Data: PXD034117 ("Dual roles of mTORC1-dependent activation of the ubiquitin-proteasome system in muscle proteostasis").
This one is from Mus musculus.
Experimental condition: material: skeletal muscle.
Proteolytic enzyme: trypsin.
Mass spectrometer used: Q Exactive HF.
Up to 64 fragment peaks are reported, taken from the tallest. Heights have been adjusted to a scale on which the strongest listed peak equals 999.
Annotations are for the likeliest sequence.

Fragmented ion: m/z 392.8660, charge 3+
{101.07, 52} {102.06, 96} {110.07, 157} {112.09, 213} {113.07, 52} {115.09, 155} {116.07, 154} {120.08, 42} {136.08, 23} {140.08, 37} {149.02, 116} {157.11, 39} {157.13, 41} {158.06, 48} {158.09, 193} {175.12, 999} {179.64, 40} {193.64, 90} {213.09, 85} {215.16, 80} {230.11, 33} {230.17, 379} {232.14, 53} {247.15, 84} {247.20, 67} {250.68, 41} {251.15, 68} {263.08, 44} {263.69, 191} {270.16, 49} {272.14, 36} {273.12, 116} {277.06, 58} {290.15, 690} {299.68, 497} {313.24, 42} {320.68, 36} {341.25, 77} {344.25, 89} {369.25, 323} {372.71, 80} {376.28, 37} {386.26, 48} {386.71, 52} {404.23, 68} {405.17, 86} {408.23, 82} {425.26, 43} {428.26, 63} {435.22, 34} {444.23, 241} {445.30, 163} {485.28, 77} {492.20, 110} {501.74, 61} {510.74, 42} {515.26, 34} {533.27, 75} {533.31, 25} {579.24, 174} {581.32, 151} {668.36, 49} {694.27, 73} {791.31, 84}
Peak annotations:
112.09 → imm. R-NH3
157.11 → y(1)-H2O
158.09 → y(1)-NH3
175.12 → y(1)
193.64 → b(1)^2+
213.09 → int. PD
230.17 → cleaved tag
272.14 → y(2)-H2O
273.12 → y(2)-NH3
290.15 → y(2)
299.68 → b(3)^2+
386.71 → b(5)^2+
405.17 → y(3)
435.22 → b(6)-H2O^2+
444.23 → b(6)^2+
492.20 → y(4)
501.74 → b(7)^2+
579.24 → y(5)
581.32 → b(3)-NH3
668.36 → b(4)-NH3
694.27 → y(6)
791.31 → y(7)
Peptide: [TMT6plex]-RPDSSDDR, almost certain, 99%
Modified residues: a TMT 6/10/11-plex tag on the N-terminus
Mass error: +2.4 ppm
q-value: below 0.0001
From protein: Zinc finger RNA-binding protein (Zfr, O88532)